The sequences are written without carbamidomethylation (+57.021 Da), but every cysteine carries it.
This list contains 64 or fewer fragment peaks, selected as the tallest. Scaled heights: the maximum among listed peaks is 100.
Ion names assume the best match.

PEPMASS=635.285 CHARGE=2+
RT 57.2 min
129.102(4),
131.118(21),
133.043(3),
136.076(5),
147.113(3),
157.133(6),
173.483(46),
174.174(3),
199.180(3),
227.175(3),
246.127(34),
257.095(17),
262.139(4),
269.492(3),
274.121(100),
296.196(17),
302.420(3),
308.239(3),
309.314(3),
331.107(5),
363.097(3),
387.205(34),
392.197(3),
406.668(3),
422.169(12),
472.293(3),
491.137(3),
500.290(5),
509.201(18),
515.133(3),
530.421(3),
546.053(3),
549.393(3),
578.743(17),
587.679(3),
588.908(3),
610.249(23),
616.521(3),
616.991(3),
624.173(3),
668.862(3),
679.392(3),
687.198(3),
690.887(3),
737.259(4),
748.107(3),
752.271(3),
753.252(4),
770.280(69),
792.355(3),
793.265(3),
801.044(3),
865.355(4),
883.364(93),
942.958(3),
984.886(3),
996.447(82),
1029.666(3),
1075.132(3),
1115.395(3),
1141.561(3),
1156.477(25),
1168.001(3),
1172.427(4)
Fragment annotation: 147.113: y1 | 262.139: y2 | 422.169: y3 | 509.201: y4 | 610.249: y5 | 770.280: y6 | 883.364: y7 | 996.447: y8 | 1156.477: y9 | 578.743: y9 2+ | 274.121: b2 | 387.205: b3 | 500.290: b4 | 129.102: y1-H2O | 752.271: y6-H2O | 753.252: y6-NH3 | 865.355: y7-H2O | 246.127: a2 | 472.293: a4 | 199.180: int(II-CO) | 227.175: int(II) | 363.097: int(SCD) | 133.043: imm. C(cam)
Peptide matches: {"ICIICTSCDK": "99%"}
Mods: only the fixed ones
Formula: C50H88N14O18S3
Backbone bonds with an ion: 9 of 9
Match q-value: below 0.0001
Protein: DJ-1/PfpI domain-containing protein (CHLRE_01g004950v5, A8JFZ4)
Protein positions: 5-14
Measured neutral mass: 1268.555 Da

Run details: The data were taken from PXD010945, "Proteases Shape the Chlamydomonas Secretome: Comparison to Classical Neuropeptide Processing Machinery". The biological material was derived from Chlamydomonas reinhardtii. Experimental condition: material: soluble secretome of mating gametes; extract: SDS-PAGE gel slice, tryptic digest. The protease here was trypsin. Mass spectrometer: Orbitrap Fusion. Fragmentation method: HCD.